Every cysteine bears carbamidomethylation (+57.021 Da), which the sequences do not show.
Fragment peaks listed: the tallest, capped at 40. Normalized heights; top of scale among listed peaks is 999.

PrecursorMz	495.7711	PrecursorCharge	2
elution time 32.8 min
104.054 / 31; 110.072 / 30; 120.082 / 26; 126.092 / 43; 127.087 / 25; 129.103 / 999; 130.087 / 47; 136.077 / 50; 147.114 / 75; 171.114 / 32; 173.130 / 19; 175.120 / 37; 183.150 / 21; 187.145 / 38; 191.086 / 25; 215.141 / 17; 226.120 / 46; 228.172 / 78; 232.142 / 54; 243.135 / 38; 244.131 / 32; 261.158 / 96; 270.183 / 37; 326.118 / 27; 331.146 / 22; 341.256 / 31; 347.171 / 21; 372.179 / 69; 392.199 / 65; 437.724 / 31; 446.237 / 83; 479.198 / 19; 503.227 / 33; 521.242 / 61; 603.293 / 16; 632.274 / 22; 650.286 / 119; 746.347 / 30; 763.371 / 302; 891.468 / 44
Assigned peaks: 147.114 [y1 +K]; 261.158 [y2 +N]; 392.199 [y3 +M]; 521.242 [y4 +E]; 650.286 [y5 +E]; 763.371 [y6 +I]; 891.468 [y7 +K]; 446.237 [y7^2+]; 228.172 [b2 +VK]; 341.256 [b3 +I]; 129.103 [y1-18]; 130.087 [y1-17]; 244.131 [y2-17]; 503.227 [y4-18]; 632.274 [y5-18]; 746.347 [y6-17]; 437.724 [y7-17^2+]; 215.141 [int(IE-28)]; 243.135 [int(IE)]; 372.179 [int(IEE)]; 104.054 [M immonium]
Putative peptide: VKIEEMNK
Match probability: 0.99
Modified residues: none
Mass error: +6.1 ppm
Share of listed intensity explained: 80%
Bonds covered: 7 of 7
Neutral mass: 989.528 Da
Stretches of unproven order: none

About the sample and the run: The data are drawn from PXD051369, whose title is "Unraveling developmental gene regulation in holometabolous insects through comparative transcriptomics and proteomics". The analysed material came from Bombyx mori. Experimental condition: material: whole animal; time: egg, freshly laid (white); stage: egg. Digestion: trypsin. Spectra were recorded on Orbitrap Exploris 480 using HCD fragmentation.